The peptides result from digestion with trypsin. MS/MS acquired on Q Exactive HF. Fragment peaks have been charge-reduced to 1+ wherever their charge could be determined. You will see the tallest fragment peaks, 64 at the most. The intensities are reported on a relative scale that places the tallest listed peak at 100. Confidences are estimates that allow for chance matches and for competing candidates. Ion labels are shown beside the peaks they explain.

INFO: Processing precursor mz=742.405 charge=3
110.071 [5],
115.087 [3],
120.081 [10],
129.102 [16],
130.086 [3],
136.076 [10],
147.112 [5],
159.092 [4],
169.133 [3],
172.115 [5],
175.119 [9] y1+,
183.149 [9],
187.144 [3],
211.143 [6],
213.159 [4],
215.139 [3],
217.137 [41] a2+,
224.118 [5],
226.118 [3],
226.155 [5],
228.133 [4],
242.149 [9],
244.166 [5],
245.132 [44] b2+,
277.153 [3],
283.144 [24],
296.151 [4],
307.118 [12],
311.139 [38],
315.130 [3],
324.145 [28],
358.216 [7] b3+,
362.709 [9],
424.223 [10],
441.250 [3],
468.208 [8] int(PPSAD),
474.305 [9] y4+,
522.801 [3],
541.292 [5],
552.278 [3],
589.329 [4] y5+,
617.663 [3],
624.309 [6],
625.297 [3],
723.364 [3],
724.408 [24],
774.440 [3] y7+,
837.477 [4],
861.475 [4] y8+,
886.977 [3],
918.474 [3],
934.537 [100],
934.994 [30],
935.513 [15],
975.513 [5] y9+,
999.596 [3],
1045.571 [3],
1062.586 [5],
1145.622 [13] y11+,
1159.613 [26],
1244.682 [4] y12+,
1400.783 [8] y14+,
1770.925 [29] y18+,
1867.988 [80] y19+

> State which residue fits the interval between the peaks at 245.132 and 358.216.
Here the gap is 113.084, a match for leucine or isoleucine (L/I) with its residue mass of 113.084.

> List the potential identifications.
MLLPPSADGVVGLNSGKDSLVR 0.99